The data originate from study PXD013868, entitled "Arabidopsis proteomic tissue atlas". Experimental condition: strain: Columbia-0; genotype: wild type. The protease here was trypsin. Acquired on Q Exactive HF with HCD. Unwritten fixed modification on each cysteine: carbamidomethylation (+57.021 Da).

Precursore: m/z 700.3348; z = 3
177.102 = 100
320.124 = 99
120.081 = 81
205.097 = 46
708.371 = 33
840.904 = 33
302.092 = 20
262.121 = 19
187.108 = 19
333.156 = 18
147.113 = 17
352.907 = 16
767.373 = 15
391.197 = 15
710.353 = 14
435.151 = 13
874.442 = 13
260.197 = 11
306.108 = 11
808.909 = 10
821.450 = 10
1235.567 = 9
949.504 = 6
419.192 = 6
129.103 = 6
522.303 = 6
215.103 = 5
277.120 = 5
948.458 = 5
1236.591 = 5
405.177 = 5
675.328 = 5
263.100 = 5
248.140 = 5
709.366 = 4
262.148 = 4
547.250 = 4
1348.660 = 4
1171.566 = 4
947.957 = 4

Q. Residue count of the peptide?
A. Residue count: 18.

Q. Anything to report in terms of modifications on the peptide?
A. Yes - oxidation on M11.

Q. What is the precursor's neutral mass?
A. Take the m/z, subtract 1.00728, multiply what remains by 3, and you get 2097.983 Da.

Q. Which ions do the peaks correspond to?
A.
120.081	imm. F
129.103	y1-H2O
147.113	y1
177.102	a2
187.108	int. DV-CO
205.097	b2
215.103	int. DV
260.197	y2
262.121	int. FN
263.100	int. FD
320.124	b3
333.156	int. FNA
391.197	a4
419.192	b4
710.353	y12++
767.373	y13++
808.909	y14-CH4SO++
840.904	y14++
874.442	y7
947.957	y16++
948.458	y16++ isotope
1235.567	y10
1348.660	y11

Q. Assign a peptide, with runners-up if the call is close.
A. GFDVFNALDVM(ox)HNESFLK (0.99)

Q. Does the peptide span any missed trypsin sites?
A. No missed cleavages.

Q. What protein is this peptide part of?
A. Glycylpeptide N-tetradecanoyltransferase 1 (NMT1, Q9LTR9), residues 383 to 400.

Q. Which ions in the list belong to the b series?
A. b2, b3 and b4.